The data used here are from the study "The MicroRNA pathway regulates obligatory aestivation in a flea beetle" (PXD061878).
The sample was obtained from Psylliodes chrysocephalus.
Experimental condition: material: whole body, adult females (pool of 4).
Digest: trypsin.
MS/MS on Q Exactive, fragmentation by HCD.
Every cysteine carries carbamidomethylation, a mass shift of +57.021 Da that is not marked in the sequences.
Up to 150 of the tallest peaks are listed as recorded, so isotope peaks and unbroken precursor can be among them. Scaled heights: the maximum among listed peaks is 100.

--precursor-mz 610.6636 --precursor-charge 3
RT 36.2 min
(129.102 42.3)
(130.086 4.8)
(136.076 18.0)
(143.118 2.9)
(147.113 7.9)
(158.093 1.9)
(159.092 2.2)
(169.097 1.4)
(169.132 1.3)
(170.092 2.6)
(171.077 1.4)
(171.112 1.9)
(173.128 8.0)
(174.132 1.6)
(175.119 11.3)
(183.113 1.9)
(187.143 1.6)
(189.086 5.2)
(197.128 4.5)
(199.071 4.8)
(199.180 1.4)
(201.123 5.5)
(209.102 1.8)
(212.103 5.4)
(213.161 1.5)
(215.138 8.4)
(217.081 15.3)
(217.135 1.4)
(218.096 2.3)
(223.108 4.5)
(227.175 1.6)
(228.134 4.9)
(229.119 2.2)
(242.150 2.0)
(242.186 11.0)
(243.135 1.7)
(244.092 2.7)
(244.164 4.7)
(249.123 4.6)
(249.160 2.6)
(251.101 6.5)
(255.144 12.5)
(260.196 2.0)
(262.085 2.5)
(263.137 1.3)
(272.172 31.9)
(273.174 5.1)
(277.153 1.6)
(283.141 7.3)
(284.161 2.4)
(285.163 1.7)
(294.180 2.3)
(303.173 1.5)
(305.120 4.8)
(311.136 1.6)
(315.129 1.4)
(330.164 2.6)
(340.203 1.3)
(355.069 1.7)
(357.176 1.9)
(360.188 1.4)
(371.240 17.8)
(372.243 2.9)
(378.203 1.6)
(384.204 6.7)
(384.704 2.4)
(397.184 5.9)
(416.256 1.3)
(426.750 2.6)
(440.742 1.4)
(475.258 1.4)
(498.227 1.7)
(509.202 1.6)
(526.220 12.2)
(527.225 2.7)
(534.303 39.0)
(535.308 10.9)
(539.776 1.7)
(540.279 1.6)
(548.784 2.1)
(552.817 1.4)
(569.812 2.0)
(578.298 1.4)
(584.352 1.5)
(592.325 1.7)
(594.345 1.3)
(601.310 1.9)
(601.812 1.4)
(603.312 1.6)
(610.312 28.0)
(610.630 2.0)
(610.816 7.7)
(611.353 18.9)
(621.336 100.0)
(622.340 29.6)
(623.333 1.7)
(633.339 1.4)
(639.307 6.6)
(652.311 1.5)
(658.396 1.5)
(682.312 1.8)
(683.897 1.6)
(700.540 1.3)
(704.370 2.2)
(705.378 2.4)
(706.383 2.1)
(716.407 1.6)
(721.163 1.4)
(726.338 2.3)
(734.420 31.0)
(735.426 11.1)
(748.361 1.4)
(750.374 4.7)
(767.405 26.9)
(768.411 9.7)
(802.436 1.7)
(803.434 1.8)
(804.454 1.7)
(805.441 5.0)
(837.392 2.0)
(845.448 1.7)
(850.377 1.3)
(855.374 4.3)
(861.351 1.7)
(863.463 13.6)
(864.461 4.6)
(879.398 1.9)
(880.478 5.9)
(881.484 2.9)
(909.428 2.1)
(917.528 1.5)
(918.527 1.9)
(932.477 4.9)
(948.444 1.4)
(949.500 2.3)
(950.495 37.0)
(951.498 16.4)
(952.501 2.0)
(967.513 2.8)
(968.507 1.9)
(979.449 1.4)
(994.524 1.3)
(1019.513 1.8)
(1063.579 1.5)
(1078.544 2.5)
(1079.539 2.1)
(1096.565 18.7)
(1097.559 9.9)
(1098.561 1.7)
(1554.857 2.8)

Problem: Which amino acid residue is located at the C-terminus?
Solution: Arginine, i.e. R.

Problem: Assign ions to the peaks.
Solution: 175.119 [y1 +R] | 272.172 [y2 +P] | 371.240 [y3 +V] | 534.303 [y4 +Y] | 621.336 [y5 +S] | 734.420 [y6 +I] | 863.463 [y7 +E] | 950.495 [y8 +S] | 1063.579 [y9 +I] | 242.186 [b2 +IK] | 767.405 [b7] | 384.204 [b7 2+] | 967.513 [b9 +IS] | 1096.565 [b10 +E] | 548.784 [b10 2+] | 158.093 [y1-NH3] | 255.144 [y2-NH3] | 716.407 [y6-H2O] | 845.448 [y7-H2O] | 932.477 [y8-H2O] | 750.374 [b7-NH3] | 475.258 [b9-H2O 2+] | 1078.544 [b10-H2O] | 539.776 [b10-H2O 2+] | 169.132 [internal VP-CO] | 173.128 [internal IS-CO] | 183.113 [internal IS-H2O] | 189.086 [internal SE-CO] | 197.128 [internal VP] | 199.071 [internal SE-H2O] | 201.123 [internal IS] | 212.103 [internal PN] | 215.138 [internal EI-CO] | 217.081 [internal SE] | 223.108 [internal SY-CO] | 243.135 [internal EI] | 244.092 [internal NE] | 251.101 [internal SY] | 263.137 [internal YV] | 283.141 [internal PNA] | 315.129 [internal ANE] | 330.164 [internal EIS] | 357.176 [internal NEI] | 397.184 [internal PNAN] | 639.307 [internal PNANEI] | 136.076 [Imm-Y] | 174.132 [internal IS-CO 13C] | 273.174 [y2 13C] | 372.243 [y3 13C] | 384.704 [b7 2+ 13C] | 535.308 [y4 13C] | 540.279 [b10-H2O 2+ 13C] | 622.340 [y5 13C] | 735.426 [y6 13C] | 768.411 [b7 13C] | 864.461 [y7 13C] | 951.498 [y8 13C] | 952.501 [y8 13C2] | 1079.539 [b10-H2O 13C] | 1097.559 [b10 13C] | 1098.561 [b10 13C2]

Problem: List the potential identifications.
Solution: {"IKPNANEISEISYVPR": "98%"}

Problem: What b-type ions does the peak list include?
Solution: b2, b7, b9 and b10.

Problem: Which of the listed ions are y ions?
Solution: y1, y2, y3, y4, y5, y6, y7, y8 and y9.